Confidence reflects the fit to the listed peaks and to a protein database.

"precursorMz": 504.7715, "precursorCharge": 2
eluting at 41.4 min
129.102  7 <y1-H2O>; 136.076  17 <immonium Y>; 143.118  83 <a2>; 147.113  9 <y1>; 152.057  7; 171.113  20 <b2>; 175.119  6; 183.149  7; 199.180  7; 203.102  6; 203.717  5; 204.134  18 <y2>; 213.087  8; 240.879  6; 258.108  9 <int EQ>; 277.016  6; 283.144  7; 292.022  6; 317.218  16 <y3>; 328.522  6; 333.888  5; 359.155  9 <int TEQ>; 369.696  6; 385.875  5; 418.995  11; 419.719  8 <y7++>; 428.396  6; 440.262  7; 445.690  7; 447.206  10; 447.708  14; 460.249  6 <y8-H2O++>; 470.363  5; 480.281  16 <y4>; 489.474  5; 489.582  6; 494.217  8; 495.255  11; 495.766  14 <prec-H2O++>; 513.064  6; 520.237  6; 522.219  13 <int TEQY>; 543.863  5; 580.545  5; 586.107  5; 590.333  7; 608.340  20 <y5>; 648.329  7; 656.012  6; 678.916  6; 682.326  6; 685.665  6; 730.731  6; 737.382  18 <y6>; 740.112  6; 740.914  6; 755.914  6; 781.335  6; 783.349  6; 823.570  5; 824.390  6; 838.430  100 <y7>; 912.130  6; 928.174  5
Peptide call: AVTEQYLGK, 0.99
Modifications: none; Molecular formula: C45H73N11O15; Calculated mass: 1007.5288 Da; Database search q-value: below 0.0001; Protein: Uncharacterized protein (CHLRE_08g365692v5, A0A2K3DGU2); Location: 365-373; Neutral mass: 1007.528 Da; Order taken from the database: A1-V2

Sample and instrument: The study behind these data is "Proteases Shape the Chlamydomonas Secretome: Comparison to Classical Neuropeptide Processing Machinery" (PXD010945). The biological material was derived from Chlamydomonas reinhardtii. Sample conditions: material: soluble secretome of mating gametes; extract: SDS-PAGE gel slice, tryptic digest. Peptides were produced with trypsin as the protease. Source instrument: Orbitrap Fusion.